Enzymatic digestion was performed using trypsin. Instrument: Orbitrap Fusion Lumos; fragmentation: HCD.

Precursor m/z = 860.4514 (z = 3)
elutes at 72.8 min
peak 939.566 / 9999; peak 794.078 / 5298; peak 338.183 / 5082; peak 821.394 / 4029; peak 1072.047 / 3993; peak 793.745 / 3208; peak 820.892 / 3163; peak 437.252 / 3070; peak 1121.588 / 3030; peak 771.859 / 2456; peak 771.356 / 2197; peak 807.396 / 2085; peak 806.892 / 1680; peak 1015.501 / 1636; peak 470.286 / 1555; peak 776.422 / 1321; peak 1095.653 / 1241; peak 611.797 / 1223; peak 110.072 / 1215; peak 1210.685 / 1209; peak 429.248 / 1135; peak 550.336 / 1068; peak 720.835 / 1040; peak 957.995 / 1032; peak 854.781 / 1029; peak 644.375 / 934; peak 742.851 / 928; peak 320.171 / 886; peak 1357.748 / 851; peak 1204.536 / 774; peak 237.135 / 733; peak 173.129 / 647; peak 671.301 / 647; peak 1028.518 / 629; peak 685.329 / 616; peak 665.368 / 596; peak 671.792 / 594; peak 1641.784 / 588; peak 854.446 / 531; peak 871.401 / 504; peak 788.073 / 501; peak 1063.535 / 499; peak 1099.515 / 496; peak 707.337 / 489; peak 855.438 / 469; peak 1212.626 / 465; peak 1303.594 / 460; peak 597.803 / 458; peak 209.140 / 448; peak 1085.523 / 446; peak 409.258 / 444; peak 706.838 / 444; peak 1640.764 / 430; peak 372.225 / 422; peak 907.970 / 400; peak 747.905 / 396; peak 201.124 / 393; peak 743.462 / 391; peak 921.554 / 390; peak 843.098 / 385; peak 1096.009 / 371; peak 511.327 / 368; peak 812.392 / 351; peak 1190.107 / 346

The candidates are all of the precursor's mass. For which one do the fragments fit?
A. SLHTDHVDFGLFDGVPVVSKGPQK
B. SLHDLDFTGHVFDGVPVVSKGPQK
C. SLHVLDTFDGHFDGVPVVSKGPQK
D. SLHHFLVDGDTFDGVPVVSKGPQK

Selected: C, SLHVLDTFDGHFDGVPVVSKGPQK. Matching the b and y ions to the spectrum gives 18 for A, 18 for B, 28 for C and 18 for D.

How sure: high, 99%
Interpreted peaks:
immonium H 110.072
a2 173.129
b2 201.124
HV-28 internal 209.140
HV internal 237.135
b3-18 320.171
b3 338.183
y3 372.225
a4 409.258
y4 429.248
b4 437.252
y9^2+ 470.286
PVVSK internal 511.327
b5 550.336
b11^2+ 611.797
y6 644.375
b6 665.368
b12^2+ 685.329
b13^2+ 742.851
y14^2+ 747.905
b14^2+ 771.356
b14^2+ M+1 771.859
y15^2+ 776.422
y22^3+ 793.745
y22^3+ M+1 794.078
b15^2+ 820.892
b15^2+ M+1 821.394
precursor-18^3+ 854.446
precursor-17^3+ 854.781
y9-18 921.554
y9 939.566
y18^2+ 957.995
y19^2+ 1015.501
b9 1028.518
y20-17^2+ 1063.535
y20^2+ 1072.047
b10 1085.523
y11 1095.653
y21^2+ 1121.588
y22^2+ 1190.107
y12 1210.685
y13 1357.748
b15 1640.764